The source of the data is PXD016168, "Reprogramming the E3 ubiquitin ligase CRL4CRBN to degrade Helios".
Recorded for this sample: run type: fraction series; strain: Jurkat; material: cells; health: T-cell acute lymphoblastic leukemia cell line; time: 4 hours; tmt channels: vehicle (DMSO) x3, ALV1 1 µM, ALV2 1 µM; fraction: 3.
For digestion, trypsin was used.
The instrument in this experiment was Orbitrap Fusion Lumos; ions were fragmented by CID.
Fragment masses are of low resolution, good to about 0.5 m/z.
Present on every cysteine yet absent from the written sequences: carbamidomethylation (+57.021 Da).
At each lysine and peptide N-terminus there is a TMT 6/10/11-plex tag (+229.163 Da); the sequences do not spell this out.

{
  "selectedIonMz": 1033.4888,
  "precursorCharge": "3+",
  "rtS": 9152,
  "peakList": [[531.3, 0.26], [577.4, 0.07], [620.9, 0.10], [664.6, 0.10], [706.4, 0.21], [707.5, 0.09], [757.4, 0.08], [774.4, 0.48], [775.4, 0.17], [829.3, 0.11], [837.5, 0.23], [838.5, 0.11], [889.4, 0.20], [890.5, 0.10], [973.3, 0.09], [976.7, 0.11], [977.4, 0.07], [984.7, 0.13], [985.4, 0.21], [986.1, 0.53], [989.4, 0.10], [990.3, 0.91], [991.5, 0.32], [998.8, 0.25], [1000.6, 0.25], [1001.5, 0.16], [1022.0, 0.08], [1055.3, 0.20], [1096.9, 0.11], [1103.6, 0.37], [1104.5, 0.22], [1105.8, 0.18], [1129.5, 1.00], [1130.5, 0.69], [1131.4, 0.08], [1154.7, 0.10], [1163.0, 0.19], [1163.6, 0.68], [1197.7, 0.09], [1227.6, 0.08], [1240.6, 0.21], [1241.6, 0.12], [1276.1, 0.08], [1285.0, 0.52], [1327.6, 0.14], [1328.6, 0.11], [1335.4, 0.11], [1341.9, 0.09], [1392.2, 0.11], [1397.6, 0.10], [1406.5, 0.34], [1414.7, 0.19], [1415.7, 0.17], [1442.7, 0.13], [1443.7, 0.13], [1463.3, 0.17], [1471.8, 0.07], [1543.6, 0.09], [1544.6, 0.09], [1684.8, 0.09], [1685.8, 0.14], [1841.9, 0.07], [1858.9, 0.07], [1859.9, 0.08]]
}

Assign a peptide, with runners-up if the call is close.
1. SIFEMYEPSELESSHLTDQDNEIR (0.99)

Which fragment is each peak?
531.3 → y4+
774.4 → y6+
889.4 → y7+
990.3 → y8+
1103.6 → y9+
1240.6 → y10+
620.9 → y10++
1327.6 → y11+
664.6 → y11++
1414.7 → y12+
1543.6 → y13+
829.3 → y14++
985.4 → y17++
1335.4 → y22++
577.4 → b3+
706.4 → b4+
837.5 → b5+
1000.6 → b6+
1129.5 → b7+
1442.7 → b10+
1684.8 → b12+
1858.9 → b14+
998.8 → b15++
1055.3 → b16++
1163.0 → b18++
1285.0 → b20++
1341.9 → b21++
1406.5 → b22++
757.4 → y6-NH3+
989.4 → b15-H2O++
707.5 → b4+ iso1
775.4 → y6+ iso1
838.5 → b5+ iso1
890.5 → y7+ iso1
991.5 → y8+ iso1
1001.5 → b6+ iso1
1104.5 → y9+ iso1
1130.5 → b7+ iso1
1241.6 → y10+ iso1
1328.6 → y11+ iso1
1415.7 → y12+ iso1
1443.7 → b10+ iso1
1544.6 → y13+ iso1
1859.9 → b14+ iso1